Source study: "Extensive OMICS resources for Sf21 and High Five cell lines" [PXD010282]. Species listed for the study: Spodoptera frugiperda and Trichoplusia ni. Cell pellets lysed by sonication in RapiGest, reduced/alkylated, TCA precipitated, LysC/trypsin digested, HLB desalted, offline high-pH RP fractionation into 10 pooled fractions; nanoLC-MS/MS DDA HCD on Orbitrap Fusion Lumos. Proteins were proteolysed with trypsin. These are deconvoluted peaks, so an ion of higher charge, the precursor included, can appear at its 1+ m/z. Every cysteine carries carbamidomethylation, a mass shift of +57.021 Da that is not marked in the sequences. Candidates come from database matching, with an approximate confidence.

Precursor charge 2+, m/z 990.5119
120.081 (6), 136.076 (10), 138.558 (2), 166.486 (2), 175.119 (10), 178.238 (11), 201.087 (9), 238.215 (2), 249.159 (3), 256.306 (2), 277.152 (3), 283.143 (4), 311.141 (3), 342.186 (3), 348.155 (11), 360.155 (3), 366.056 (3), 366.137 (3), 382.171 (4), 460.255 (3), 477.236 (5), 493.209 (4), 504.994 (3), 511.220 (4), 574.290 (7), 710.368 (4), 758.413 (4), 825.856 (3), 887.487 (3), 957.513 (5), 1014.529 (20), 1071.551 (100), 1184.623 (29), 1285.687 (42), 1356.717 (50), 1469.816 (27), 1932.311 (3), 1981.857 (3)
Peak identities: y1 +R (175.119); y4 +LGD (460.255); y5 +N (574.290); y7 +AL (758.413); y9 +AQ (957.513); y10 +G (1014.529); y11 +G (1071.551); y12 +L (1184.623); y13 +T (1285.687); y14 +A (1356.717); y15 +L (1469.816); b2 +EA (201.087); b3 +F (348.155); b4 +Y (511.220); b4-18 (493.209); int(YL-28) (249.159); int(YL) (277.152); int(FY-28) (283.143); int(FY) (311.141); imm(F) (120.081); imm(Y) (136.076)
Suggested sequence: EAFYLATLGGAQALNLGDR
Reliability: high, 99%
Mods: none
Molecular formula: C88H138N24O28
Share of listed intensity explained: 86%
Backbone bonds with an ion: 13 of 18